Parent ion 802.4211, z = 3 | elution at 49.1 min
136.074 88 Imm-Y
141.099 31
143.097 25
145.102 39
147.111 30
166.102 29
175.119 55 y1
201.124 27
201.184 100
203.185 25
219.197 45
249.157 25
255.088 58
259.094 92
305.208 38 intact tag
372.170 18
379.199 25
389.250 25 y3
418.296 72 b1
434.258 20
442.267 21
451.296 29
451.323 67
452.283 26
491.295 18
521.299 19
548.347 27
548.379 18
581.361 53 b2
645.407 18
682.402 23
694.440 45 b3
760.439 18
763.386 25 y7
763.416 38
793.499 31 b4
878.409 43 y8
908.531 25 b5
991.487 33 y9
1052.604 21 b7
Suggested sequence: [+304.2054]-IYLVDSGAQYLDGTTDITR
Certainty: high
Calculated mass: 2404.2429 Da; Error: -0.6 ppm; Intensity explained: 38%; Bonds covered: 11 of 18; Source protein: Xaa-Pro aminopeptidase P (Ahy_B05g079414, A0A444Z9S5); Residues: 452-470; Observed mass: 2404.241 Da; Order taken from the database: S6-G7, A8-Y10, G13-D16, I17-T18

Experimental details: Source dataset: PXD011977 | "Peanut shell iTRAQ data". In terms of species, the sample is from Arachis hypogaea. Enzyme used for proteolysis: trypsin. The measurements were made on TripleTOF 5600.